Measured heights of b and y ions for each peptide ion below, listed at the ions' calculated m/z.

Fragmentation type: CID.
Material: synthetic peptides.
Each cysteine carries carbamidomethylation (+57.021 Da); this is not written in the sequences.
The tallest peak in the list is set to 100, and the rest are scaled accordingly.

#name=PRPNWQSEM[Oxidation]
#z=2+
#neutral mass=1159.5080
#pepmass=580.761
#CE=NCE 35
#m/z	Int.	Ion
166.0532	11	y(1)
254.1611	74	b(2)
295.0958	8	y(2)
382.1279	31	y(3)
390.2010	5	b(6)^2
433.7170	5	b(7)^2
465.2568	20	b(4)
498.2383	43	b(8)^2
510.1864	15	y(4)
532.2349	2	y(8)^2
651.3362	42	b(5)
696.2657	9	y(5)
779.3947	100	b(6)
866.4268	27	b(7)
907.3615	82	y(7)
995.4694	67	b(8)
1063.4625	1	y(8)

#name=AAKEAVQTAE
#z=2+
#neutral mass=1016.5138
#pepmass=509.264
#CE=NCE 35
#m/z	Int.	Ion
148.0604	9	y(1)
219.0975	13	y(2)
271.1765	7	b(3)
320.1452	34	y(3)
400.2191	18	b(4)
435.7376	85	b(9)^2
438.2271	9	y(8)^2
448.2038	92	y(4)
471.2562	40	b(5)
473.7456	6	y(9)^2
547.2722	38	y(5)
570.3246	100	b(6)
618.3093	3	y(6)
698.3832	66	b(7)
747.3519	16	y(7)
799.4308	30	b(8)
870.4680	60	b(9)
875.4469	7	y(8)

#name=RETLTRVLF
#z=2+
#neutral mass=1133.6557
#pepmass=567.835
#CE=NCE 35
#m/z	Int.	Ion
166.0863	8	y(1)
279.1703	14	y(2)
286.1510	11	b(2)
301.1689	3	b(5)^2
374.7394	3	y(6)^2
378.2387	5	y(3)
379.2194	49	b(6)^2
387.1987	5	b(3)
428.7536	35	b(7)^2
485.2956	100	b(8)^2
489.7846	5	y(8)^2
500.2827	19	b(4)
534.3398	5	y(4)
601.3304	11	b(5)
635.3875	5	y(5)
748.4716	11	y(6)
849.5193	35	y(7)
969.5840	5	b(8)
978.5618	22	y(8)

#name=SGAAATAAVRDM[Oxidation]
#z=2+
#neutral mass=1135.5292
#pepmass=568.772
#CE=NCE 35
#m/z	Int.	Ion
216.0979	8	b(3)
281.0802	21	y(2)
287.1350	13	b(4)
358.1721	28	b(5)
425.7080	2	y(8)^2
437.1813	100	y(3)
459.2198	18	b(6)
461.2266	4	y(9)^2
486.2489	7	b(11)^2
496.7451	5	y(10)^2
525.2559	2	y(11)^2
530.2569	31	b(7)
536.2497	77	y(4)
601.2940	29	b(8)
607.2868	99	y(5)
678.3239	71	y(6)
700.3624	51	b(9)
779.3716	86	y(7)
850.4088	30	y(8)
856.4636	43	b(10)
921.4459	11	y(9)
971.4905	11	b(11)

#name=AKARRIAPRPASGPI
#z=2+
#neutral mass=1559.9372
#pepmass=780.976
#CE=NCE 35
#m/z	Int.	Ion
427.2776	25	b(4)
489.7902	15	y(10)^2
510.8305	10	b(9)^2
541.2980	55	y(6)
567.8408	15	y(11)^2
583.3787	20	b(5)
594.8754	20	b(11)^2
638.3915	10	b(12)^2
645.8913	25	y(12)^2
666.9022	25	b(13)^2
681.4099	15	y(13)^2
715.4286	100	b(14)^2
745.4573	15	y(14)^2
794.4519	10	y(8)
865.4890	35	y(9)
978.5731	50	y(10)
1020.6537	30	b(9)
1117.7065	10	b(10)
1134.6742	30	y(11)

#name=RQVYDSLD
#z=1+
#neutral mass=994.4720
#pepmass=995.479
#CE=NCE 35
#m/z	Int.	Ion
547.2987	4	b(4)
662.3256	100	b(5)
749.3577	8	b(6)
839.3781	1	y(7)
862.4418	29	b(7)